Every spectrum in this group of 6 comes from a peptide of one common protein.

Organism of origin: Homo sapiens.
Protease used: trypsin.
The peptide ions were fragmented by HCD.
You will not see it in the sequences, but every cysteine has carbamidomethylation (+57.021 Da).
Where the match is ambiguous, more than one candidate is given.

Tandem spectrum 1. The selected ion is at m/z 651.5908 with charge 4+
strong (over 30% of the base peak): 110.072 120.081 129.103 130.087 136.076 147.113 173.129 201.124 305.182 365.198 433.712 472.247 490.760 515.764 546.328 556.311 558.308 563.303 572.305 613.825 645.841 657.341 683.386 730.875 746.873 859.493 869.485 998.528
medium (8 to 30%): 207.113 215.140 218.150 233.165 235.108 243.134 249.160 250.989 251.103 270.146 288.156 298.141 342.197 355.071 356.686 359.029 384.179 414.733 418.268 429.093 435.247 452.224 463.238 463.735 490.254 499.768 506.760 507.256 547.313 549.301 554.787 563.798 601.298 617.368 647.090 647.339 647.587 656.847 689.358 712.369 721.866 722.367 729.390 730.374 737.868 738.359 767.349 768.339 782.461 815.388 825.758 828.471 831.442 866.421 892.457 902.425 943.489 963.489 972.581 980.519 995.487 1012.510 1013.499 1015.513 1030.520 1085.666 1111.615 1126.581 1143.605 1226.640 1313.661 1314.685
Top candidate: KTDRLDVDSLFSN[Deamidated]IESVHQISAK (confidence 0.99)
Assignments: 129.103 -> y1-18; 998.528 -> y9; 120.081 -> imm. F; 657.341 -> y12(2+); 683.386 -> y6; 730.875 -> y13(2+); 869.485 -> y8; 110.072 -> imm. H; 572.305 -> b10(2+); 613.825 -> y11(2+); 147.113 -> y1; 556.311 -> y10(2+); 201.124 -> y2-17; 515.764 -> b9(2+); 472.247 -> b8(2+); 305.182 -> y3; 746.873 -> b13(2+); 490.760 -> y9-18(2+); 645.841 -> b11(2+); 130.087 -> y1-17; 365.198 -> b6(2+); 546.328 -> y5; 563.303 -> b10-18(2+); 729.390 -> b6; 499.768 -> y9(2+); 647.339 -> precursor-17(4+); 943.489 -> b8; 507.256 -> b9-17(2+); 342.197 -> y6(2+); 1030.520 -> b9; 647.587 -> precursor-17(4+) isotope; 463.735 -> b8-17(2+); 506.760 -> b9-18(2+); 435.247 -> y8(2+); 563.798 -> b10-17(2+); 243.134 -> int(IE); 418.268 -> y4; 1143.605 -> b10; 356.686 -> b6-17(2+); 218.150 -> y2; 215.140 -> int(IE-28); 1012.510 -> b9-18; 980.519 -> y9-18; 288.156 -> y3-17; 647.090 -> precursor-18(4+); 1226.640 -> y11; 1013.499 -> b9-17; 689.358 -> b12(2+); 738.359 -> b13-17(2+); 1313.661 -> y12; 737.868 -> b13-18(2+); 463.238 -> b8-18(2+); 825.758 -> y22(3+); 722.367 -> y13-17(2+); 782.461 -> y7; 235.108 -> int(FS); 414.733 -> b7(2+); 1126.581 -> b10-17; 995.487 -> y18(2+); 207.113 -> int(FS-28); 712.369 -> b6-17; 721.866 -> y13-18(2+); 1111.615 -> y10; 452.224 -> int(SVHQ)

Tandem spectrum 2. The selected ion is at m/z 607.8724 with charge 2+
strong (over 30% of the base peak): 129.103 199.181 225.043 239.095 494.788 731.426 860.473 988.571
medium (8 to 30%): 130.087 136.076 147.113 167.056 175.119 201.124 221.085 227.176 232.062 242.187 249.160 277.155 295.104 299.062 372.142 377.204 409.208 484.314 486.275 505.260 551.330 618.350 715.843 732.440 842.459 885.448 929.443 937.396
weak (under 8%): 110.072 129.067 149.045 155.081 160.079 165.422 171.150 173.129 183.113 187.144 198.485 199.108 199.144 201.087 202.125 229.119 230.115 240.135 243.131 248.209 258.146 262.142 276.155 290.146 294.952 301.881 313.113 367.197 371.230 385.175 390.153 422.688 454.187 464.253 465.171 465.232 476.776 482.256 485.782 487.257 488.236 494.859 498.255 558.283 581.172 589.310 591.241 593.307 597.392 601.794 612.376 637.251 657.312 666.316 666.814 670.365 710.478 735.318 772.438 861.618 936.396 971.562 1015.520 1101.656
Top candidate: IIKELIQTEK (confidence 0.99)
Assignments: 494.788 -> y8(2+); 129.103 -> y1-18; 988.571 -> y8; 199.181 -> a2; 860.473 -> y7; 731.426 -> y6; 551.330 -> y9(2+); 618.350 -> y5; 842.459 -> y7-18; 505.260 -> y4; 484.314 -> b4; 227.176 -> b2; 147.113 -> y1; 486.275 -> y8-17(2+); 377.204 -> y3; 130.087 -> y1-17; 242.187 -> int(IK); 371.230 -> int(IKE); 276.155 -> y2; 1101.656 -> y9; 487.257 -> y4-18; 710.478 -> b6; 485.782 -> y8-18(2+); 258.146 -> y2-18; 230.115 -> int(QT); 597.392 -> b5; 488.236 -> y4-17

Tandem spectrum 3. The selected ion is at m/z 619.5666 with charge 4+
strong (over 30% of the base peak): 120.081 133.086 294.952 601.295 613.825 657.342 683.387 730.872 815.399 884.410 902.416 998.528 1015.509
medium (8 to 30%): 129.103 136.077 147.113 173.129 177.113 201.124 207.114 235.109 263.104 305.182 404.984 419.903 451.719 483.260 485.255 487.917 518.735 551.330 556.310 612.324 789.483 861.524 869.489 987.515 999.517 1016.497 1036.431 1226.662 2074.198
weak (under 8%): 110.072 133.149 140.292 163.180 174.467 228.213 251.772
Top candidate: TDRLDVDSLFSN[Deamidated]IESVHQISAK (confidence 0.99)
Assignments: 657.342 -> y12(2+); 120.081 -> imm. F; 902.416 -> b8; 601.295 -> b5; 998.528 -> y9; 1015.509 -> b9; 884.410 -> b8-18; 613.825 -> y11(2+); 683.387 -> y6; 815.399 -> b7; 730.872 -> y13(2+); 201.124 -> y2-17; 987.515 -> a9; 556.310 -> y10(2+); 869.489 -> y8; 207.114 -> int(FS-28); 235.109 -> int(FS); 305.182 -> y3; 451.719 -> b8(2+); 129.103 -> y1-18; 147.113 -> y1; 110.072 -> imm. H

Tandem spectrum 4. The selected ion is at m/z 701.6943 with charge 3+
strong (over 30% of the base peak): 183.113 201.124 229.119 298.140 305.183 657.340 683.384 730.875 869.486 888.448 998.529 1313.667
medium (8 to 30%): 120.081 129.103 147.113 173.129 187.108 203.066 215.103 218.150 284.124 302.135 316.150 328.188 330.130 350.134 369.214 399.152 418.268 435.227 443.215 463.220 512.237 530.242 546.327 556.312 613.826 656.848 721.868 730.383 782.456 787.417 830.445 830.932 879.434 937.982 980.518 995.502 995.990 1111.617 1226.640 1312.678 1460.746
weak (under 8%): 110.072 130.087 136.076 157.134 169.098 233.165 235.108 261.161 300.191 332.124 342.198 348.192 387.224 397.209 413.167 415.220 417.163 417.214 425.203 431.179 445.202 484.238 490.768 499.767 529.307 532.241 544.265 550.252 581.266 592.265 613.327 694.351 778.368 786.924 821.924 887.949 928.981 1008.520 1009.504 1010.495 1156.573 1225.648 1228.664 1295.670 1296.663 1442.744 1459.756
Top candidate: LDVDSLFSN[Deamidated]IESVHQISAK (confidence 0.99)
Assignments: 229.119 -> b2; 730.875 -> y13(2+); 998.529 -> y9; 201.124 -> a2; 683.384 -> y6; 305.183 -> y3; 657.340 -> y12(2+); 869.486 -> y8; 1313.667 -> y12; 298.140 -> int(DSL-18); 888.448 -> y16(2+); 215.103 -> int(DV); 1460.746 -> y13; 120.081 -> imm. F; 830.932 -> y15(2+); 1111.617 -> y10; 546.327 -> y5; 316.150 -> int(DSL); 937.982 -> y17(2+); 187.108 -> int(SV); 418.268 -> y4; 302.135 -> int(VDS); 1226.640 -> y11; 613.826 -> y11(2+); 787.417 -> y14(2+); 463.220 -> int(DSLF); 147.113 -> y1; 995.502 -> y18(2+); 350.134 -> int(FSN[Deamidated]); 782.456 -> y7; 328.188 -> b3; 512.237 -> b5-18; 129.103 -> y1-18; 284.124 -> int(VDS-18); 330.130 -> int(DVD); 435.227 -> int(SLFS); 556.312 -> y10(2+); 879.434 -> y16-18(2+); 443.215 -> b4; 203.066 -> int(DS); 218.150 -> y2; 980.518 -> y9-18; 721.868 -> y13-18(2+); 233.165 -> int(LF-28); 821.924 -> y15-18(2+); 348.192 -> int(SLF); 110.072 -> imm. H; 1442.744 -> y13-18; 332.124 -> int(FSN[Deamidated]-18); 928.981 -> y17-18(2+); 417.163 -> int(DVDS); 169.098 -> int(SV-18); 130.087 -> y1-17; 342.198 -> y6(2+); 415.220 -> a4; 261.161 -> int(LF); 1295.670 -> y12-18; 235.108 -> int(FS); 300.191 -> a3; 490.768 -> y9-18(2+); 499.767 -> y9(2+); 425.203 -> b4-18

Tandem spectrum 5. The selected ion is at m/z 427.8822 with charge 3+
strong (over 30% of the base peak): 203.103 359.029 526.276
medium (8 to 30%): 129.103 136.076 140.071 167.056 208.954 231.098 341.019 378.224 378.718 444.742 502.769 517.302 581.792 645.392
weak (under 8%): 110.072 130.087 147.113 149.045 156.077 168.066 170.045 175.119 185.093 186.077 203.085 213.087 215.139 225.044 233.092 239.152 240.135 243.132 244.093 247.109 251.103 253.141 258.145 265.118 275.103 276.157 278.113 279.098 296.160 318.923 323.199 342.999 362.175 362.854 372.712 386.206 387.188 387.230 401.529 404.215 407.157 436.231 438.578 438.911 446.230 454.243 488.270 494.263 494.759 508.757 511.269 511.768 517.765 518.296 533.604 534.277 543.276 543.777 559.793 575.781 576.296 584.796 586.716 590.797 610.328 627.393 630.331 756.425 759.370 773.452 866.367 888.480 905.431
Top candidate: TEYN[Deamidated]QKLQEK (confidence 0.99)
Assignments: 203.103 -> a2; 526.276 -> y8(2+); 136.076 -> imm. Y; 129.103 -> y1-18; 231.098 -> b2; 517.302 -> y4; 378.718 -> y6-17(2+); 581.792 -> y9-18(2+); 444.742 -> y7(2+); 378.224 -> y6-18(2+); 645.392 -> y5; 147.113 -> y1; 888.480 -> y7; 276.157 -> y2; 258.145 -> y2-18; 130.087 -> y1-17; 590.797 -> y9(2+); 773.452 -> y6; 386.206 -> y3-18; 756.425 -> y6-17; 387.188 -> y3-17; 251.103 -> int(YN[Deamidated]-28); 387.230 -> y6(2+); 279.098 -> int(YN[Deamidated]); 213.087 -> b2-18; 517.765 -> y8-17(2+); 404.215 -> y3; 407.157 -> int(YN[Deamidated]Q); 244.093 -> int(N[Deamidated]Q); 436.231 -> y7-17(2+); 323.199 -> y5(2+)

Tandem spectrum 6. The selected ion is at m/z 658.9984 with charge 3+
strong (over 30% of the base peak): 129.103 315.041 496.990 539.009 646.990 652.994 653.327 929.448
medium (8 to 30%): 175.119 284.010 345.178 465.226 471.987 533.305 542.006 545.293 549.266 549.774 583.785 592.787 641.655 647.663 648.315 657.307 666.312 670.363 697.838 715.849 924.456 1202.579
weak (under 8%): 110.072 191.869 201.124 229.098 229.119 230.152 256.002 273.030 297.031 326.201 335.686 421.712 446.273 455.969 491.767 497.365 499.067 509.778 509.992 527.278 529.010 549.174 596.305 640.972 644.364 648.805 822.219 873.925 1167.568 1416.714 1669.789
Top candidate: KTDTVVESSVSGDHSGTLR (confidence 0.99)
Assignments: 653.327 -> precursor-17(3+); 652.994 -> precursor-18(3+); 929.448 -> y9; 465.226 -> y9(2+); 533.305 -> y5; 715.849 -> y14(2+); 1202.579 -> y12; 545.293 -> b5; 670.363 -> y6; 592.787 -> y12-18(2+); 345.178 -> b3; 175.119 -> y1; 549.266 -> y11-18(2+); 657.307 -> y13-18(2+); 666.312 -> y13(2+); 446.273 -> y4; 335.686 -> y6(2+); 644.364 -> b6; 201.124 -> int(TV); 229.119 -> int(VE); 527.278 -> b5-18; 1669.789 -> b17-18; 421.712 -> y8(2+); 230.152 -> b2; 110.072 -> imm. H

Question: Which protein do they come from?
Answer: Rho guanine nucleotide exchange factor 38 (ARHGEF38, Q9NXL2).

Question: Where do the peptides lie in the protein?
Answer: KTDTVVESSVSGDHSGTLR (33-51), TEYNQKLQEK (58-67), IIKELIQTEK (98-107), KTDRLDVDSLFSNIESVHQISAK (128-150), TDRLDVDSLFSNIESVHQISAK (129-150), LDVDSLFSNIESVHQISAK (132-150).

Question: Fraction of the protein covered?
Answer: Covered residues: 62/777 (8%).